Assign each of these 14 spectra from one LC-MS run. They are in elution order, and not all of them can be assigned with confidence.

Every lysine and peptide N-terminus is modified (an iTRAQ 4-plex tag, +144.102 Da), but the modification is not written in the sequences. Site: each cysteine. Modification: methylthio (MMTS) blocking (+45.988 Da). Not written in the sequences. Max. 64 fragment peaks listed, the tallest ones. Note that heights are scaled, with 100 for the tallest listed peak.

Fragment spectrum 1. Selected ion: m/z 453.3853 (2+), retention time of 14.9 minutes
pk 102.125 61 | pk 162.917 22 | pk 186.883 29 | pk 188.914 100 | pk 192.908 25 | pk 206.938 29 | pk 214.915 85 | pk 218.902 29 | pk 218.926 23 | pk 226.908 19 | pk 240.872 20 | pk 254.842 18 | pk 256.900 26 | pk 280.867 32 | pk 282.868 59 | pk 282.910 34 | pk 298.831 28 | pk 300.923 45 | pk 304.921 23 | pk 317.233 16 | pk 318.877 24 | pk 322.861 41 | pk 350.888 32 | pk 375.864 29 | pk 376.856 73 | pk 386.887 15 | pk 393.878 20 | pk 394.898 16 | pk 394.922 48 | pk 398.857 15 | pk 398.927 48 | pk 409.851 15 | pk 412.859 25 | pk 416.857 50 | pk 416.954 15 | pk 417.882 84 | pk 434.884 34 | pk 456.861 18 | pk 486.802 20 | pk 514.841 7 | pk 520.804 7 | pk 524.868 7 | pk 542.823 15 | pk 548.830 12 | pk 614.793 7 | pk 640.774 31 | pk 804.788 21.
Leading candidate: unknown

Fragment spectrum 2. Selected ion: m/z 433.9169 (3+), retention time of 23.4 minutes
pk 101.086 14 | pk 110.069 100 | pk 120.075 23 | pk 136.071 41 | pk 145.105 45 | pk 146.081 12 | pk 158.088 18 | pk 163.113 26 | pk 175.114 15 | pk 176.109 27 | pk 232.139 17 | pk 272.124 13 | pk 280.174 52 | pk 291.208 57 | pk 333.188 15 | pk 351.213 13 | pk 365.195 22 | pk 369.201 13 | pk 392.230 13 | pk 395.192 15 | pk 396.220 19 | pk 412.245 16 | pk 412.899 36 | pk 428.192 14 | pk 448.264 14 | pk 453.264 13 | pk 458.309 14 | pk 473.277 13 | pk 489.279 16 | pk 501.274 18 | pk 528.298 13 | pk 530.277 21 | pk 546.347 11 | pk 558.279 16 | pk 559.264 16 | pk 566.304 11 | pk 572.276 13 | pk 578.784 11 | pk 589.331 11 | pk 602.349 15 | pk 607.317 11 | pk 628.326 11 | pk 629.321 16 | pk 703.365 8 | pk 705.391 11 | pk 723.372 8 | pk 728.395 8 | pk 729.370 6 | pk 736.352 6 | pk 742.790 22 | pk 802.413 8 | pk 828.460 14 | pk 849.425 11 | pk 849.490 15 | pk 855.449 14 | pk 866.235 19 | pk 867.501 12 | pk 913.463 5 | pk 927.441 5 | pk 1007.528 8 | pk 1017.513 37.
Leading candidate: no confident match

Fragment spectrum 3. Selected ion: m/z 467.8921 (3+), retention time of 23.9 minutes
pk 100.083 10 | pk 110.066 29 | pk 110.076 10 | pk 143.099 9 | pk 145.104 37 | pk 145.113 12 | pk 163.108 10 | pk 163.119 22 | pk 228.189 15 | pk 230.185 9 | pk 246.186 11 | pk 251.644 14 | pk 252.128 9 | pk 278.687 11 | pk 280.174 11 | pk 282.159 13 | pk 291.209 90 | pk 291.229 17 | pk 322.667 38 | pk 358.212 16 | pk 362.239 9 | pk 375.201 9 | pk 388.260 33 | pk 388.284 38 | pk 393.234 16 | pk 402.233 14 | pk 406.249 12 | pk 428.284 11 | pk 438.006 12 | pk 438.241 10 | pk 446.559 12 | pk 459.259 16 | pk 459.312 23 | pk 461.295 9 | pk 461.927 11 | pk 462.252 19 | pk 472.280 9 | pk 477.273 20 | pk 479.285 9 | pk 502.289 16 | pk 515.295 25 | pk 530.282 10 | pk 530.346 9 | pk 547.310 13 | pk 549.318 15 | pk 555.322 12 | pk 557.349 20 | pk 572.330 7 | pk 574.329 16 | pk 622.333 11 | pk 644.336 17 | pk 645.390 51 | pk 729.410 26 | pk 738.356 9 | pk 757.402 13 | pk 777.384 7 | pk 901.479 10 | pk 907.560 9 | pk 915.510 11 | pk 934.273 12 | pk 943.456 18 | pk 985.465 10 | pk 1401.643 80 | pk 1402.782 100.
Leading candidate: no reliable match

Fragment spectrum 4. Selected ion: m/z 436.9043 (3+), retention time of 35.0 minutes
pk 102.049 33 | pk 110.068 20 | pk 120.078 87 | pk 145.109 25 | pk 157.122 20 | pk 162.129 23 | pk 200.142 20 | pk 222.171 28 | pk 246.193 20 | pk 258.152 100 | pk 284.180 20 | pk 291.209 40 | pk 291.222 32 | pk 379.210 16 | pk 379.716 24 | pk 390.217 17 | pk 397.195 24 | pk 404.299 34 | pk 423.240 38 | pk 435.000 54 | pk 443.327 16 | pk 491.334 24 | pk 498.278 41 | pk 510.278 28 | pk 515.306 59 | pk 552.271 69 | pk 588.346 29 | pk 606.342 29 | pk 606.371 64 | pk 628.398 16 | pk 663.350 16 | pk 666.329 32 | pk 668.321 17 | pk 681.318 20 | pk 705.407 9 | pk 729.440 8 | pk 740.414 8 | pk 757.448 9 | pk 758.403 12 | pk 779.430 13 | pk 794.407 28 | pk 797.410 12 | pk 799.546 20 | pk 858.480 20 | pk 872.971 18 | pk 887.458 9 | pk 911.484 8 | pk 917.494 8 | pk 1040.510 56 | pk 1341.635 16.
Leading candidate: RVDIEEFTR - 0.60 / other - 0.40
Matched peaks: 145.11 tag ion, 258.15 b3^2, 423.24 y3, 498.28 b3-17, 515.31 b3, 552.27 y4, 628.40 b4, 681.32 y5, 740.41 b5-17, 794.41 y6

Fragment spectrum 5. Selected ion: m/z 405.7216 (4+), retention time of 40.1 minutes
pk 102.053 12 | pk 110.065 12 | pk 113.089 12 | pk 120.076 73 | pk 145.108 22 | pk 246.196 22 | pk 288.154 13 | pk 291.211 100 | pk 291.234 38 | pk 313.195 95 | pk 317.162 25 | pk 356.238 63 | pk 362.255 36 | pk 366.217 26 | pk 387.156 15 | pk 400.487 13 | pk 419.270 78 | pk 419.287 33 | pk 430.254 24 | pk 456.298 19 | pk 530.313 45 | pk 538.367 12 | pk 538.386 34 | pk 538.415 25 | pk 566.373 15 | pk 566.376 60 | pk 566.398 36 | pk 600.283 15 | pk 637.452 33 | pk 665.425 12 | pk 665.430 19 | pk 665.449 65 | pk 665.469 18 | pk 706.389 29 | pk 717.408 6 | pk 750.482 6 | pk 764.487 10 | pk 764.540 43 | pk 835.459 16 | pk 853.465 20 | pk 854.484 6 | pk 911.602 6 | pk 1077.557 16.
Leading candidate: unassigned

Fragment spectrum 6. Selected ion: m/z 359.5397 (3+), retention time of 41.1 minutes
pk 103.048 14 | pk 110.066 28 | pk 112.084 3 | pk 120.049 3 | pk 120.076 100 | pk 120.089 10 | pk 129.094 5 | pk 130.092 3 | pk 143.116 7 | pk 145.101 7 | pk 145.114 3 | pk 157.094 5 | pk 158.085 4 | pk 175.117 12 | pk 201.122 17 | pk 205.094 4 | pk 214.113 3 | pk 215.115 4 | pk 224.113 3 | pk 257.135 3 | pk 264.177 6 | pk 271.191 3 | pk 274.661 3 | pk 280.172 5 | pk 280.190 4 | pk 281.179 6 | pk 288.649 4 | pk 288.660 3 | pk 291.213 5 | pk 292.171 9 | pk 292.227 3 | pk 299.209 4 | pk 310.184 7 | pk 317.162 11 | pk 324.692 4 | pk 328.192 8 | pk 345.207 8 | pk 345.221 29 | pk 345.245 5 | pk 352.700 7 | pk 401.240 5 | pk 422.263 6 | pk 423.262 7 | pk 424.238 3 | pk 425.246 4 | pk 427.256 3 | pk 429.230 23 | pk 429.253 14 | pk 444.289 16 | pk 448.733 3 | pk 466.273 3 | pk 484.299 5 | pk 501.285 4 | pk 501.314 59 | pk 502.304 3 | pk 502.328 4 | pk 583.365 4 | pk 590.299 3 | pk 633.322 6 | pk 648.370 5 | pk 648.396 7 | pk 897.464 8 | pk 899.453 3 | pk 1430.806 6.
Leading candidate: FHFGVGLR - 0.75 / other - 0.25
Matched peaks: 175.12 y1, 264.18 a1, 288.66 b3^2, 292.17 b1, 317.16 b4^2, 324.69 y6^2, 328.19 y3-17, 345.22 y3, 401.24 a2, 427.26 y4-17, 429.23 b2, 444.29 y4, 501.31 y5, 633.32 b4, 648.37 y6

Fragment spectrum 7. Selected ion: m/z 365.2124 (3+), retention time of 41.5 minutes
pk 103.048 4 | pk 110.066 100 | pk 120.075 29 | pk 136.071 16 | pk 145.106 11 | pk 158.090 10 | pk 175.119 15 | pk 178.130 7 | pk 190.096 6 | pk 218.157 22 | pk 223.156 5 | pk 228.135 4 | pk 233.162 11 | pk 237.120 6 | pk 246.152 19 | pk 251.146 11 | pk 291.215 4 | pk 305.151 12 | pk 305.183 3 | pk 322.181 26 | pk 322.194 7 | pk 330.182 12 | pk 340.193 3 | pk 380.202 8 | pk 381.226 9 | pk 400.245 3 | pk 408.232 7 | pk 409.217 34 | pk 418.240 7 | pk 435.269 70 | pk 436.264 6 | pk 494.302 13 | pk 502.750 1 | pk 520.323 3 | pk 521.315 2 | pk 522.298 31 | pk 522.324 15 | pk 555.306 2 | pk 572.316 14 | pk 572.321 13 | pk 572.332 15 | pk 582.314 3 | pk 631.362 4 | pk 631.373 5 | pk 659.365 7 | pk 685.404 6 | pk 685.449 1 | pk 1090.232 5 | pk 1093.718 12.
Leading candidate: TYLHLFR - 0.90
Backbone bonds with an ion: 6 of 6 | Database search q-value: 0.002 | Stretches of unproven order: none
Matched peaks: 158.09 y1-17, 175.12 y1, 246.15 b1, 322.19 y2, 330.18 b4^2, 381.23 a2, 409.22 b2, 418.24 y3-17, 435.27 y3, 494.30 a3, 522.30 b3, 555.31 y4-17, 572.33 y4, 631.36 a4, 659.37 b4, 685.40 y5

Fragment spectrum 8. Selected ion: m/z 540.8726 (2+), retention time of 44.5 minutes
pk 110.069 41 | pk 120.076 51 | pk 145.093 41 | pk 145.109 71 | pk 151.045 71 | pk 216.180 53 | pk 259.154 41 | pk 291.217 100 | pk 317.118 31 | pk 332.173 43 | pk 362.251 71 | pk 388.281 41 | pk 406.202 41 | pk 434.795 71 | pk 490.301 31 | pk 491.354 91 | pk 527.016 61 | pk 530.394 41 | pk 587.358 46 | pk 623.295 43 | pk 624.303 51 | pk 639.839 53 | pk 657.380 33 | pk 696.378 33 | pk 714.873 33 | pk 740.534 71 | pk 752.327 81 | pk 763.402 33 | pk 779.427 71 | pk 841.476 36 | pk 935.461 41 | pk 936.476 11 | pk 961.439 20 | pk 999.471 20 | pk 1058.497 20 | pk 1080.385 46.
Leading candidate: no reliable match

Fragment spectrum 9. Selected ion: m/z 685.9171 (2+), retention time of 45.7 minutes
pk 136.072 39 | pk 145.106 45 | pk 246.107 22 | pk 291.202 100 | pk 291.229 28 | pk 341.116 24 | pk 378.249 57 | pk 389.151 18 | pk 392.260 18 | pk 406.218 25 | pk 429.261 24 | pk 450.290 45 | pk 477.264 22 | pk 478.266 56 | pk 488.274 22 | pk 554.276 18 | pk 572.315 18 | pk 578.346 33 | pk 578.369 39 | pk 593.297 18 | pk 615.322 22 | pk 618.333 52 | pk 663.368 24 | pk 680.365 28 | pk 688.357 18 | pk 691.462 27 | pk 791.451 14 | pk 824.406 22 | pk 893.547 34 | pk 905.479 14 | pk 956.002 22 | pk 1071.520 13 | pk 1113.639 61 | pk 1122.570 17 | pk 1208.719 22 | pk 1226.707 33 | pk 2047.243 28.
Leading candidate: LGYTTLSLSK - 0.75 / other - 0.25
Matched peaks: 378.25 y2, 450.29 a3, 578.37 y4, 680.37 b5, 691.46 y5, 893.55 y7, 1113.64 y9

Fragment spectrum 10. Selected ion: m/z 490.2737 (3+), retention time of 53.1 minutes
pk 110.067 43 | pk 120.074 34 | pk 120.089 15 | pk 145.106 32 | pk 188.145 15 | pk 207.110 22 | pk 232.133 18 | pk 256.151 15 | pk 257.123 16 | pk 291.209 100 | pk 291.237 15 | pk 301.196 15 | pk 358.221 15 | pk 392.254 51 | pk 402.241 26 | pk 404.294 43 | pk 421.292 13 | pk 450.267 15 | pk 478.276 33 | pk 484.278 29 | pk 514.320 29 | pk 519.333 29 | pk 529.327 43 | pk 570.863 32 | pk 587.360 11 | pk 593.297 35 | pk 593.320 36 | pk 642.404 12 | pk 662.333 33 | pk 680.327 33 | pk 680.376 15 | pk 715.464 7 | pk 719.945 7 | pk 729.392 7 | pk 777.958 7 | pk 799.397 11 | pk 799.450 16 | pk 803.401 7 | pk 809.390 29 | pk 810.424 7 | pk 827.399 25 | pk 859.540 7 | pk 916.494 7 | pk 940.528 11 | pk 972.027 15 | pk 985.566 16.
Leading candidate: SFVDSFLHTK - 0.90
Backbone bonds with an ion: 7 of 9 | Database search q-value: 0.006 | Stretches of unproven order: S1-V3
Matched peaks: 291.21 y1, 392.25 y2, 478.28 b3, 484.28 prec-18^3, 529.33 y3, 593.30 b4, 642.40 y4, 662.33 b5-18, 680.33 b5, 809.39 b6-18, 827.40 b6

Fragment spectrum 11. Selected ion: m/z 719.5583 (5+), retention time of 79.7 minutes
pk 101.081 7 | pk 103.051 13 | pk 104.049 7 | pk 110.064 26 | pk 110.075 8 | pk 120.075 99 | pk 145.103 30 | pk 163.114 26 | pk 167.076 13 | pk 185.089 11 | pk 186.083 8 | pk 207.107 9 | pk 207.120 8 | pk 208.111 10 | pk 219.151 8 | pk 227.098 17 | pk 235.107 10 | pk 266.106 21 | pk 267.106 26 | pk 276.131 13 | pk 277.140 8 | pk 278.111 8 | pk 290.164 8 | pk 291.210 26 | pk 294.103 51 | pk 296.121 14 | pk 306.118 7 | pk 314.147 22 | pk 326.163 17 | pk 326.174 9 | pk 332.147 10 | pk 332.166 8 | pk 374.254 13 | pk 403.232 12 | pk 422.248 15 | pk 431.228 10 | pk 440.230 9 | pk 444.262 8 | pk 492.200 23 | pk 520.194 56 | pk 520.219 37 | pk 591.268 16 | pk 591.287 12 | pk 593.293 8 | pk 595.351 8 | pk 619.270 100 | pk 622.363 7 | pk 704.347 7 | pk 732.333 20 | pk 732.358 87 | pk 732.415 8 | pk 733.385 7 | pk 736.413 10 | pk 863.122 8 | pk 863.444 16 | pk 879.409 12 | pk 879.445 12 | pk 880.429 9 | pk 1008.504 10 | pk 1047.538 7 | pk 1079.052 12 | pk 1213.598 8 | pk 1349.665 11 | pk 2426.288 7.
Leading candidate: no confident match

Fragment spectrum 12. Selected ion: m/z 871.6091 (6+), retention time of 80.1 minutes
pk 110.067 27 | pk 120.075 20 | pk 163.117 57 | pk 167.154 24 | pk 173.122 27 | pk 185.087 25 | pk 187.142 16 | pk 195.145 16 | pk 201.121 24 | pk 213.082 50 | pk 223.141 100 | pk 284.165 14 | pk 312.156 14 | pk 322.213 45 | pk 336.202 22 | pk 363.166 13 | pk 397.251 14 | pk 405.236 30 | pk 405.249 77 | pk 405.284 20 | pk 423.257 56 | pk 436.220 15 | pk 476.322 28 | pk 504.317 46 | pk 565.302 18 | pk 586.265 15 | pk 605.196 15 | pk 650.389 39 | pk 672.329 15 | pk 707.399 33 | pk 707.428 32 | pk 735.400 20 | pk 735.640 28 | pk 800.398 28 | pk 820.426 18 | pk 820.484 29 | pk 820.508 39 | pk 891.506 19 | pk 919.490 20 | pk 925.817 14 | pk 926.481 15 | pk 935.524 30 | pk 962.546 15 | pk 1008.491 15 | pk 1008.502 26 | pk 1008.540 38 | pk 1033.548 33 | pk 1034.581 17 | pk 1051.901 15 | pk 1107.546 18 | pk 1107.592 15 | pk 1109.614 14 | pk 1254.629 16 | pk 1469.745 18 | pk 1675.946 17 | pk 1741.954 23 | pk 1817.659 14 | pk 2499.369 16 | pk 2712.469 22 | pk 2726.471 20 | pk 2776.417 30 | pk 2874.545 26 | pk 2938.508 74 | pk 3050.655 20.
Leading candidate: no confident match

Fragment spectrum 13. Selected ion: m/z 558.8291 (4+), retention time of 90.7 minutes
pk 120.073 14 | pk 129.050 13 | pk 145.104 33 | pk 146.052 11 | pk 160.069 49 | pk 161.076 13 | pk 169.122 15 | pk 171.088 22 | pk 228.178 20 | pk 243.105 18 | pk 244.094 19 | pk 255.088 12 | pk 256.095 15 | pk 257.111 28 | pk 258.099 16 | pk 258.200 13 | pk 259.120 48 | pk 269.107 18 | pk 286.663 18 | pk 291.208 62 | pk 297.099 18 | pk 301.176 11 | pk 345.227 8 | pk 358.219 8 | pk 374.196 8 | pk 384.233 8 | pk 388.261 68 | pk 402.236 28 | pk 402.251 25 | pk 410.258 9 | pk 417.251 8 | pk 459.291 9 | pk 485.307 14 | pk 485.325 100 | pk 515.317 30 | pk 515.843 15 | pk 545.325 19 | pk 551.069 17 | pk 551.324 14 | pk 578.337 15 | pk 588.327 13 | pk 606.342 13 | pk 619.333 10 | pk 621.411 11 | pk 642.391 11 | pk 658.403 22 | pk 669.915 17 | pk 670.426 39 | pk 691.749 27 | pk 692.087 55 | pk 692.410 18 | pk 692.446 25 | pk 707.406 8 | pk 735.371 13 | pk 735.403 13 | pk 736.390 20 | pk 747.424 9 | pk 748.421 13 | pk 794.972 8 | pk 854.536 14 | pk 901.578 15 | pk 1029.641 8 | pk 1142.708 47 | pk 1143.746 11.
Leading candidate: unassigned

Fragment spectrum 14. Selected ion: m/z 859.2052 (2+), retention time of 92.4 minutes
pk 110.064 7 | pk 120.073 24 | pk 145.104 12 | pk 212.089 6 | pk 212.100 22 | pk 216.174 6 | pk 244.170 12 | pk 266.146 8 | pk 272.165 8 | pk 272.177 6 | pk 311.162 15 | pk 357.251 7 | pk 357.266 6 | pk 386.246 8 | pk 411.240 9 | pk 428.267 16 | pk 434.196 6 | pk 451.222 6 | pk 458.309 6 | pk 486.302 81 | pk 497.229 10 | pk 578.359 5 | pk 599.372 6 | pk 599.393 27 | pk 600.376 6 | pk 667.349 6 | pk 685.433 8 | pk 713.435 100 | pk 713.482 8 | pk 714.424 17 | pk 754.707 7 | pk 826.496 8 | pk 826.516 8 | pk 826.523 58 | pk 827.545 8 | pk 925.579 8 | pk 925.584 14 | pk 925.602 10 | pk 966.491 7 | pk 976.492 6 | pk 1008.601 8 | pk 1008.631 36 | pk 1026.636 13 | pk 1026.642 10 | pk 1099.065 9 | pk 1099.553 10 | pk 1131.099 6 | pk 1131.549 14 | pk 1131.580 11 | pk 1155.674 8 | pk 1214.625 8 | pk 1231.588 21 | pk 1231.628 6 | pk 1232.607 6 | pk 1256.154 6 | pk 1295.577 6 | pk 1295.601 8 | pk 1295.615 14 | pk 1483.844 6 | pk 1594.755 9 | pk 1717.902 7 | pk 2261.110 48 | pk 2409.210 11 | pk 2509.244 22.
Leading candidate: unassigned

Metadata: Source organism: Arabidopsis thaliana. Sample conditions: material: root; fraction: SCX fraction 48. The digesting enzyme was trypsin. The data come from TripleTOF 5600.